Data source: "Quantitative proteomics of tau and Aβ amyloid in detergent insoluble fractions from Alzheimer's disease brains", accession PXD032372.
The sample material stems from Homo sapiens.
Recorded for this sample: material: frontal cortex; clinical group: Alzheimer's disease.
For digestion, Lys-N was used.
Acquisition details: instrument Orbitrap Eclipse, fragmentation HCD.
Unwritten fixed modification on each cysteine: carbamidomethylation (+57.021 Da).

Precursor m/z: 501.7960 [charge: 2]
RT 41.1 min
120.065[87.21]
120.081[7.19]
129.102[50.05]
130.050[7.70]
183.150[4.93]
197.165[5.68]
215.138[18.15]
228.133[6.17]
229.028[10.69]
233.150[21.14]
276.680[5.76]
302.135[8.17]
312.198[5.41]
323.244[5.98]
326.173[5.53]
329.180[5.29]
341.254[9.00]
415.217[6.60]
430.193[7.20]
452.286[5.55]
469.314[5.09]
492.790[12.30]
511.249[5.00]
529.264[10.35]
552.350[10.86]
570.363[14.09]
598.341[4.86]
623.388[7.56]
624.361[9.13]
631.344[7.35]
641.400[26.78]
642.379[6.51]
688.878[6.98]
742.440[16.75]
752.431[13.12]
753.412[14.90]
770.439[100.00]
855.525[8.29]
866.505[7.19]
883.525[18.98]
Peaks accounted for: 120.07: y1, 233.15: y2, 341.25: b3, 469.31: b4, 570.36: b5, 641.40: b6, 770.44: b7, 883.53: b8, 215.14: y2-H2O, 415.22: y4-H2O, 323.24: b3-H2O, 452.29: b4-NH3, 552.35: b5-H2O, 276.68: b5-H2O++, 623.39: b6-H2O, 624.36: b6-NH3, 312.20: b6-H2O++, 752.43: b7-H2O, 753.41: b7-NH3, 866.51: b8-NH3, 855.53: a8, 492.79: precursor-H2O++, 228.13: int. VQ, 302.14: int. TAE, 329.18: int. VQT, 430.19: int. QTAE
Best match: KLVQTAELT
Match confidence: 0.99
Modified residues: none; Calculated monoisotopic mass: 1001.5757 Da; Mass error: +1.7 ppm; Cleavages seen: 6 of 8; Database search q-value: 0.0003; Protein match: Glia maturation factor beta (GMFB, P60983); Position in protein: 110-118; Species: Homo sapiens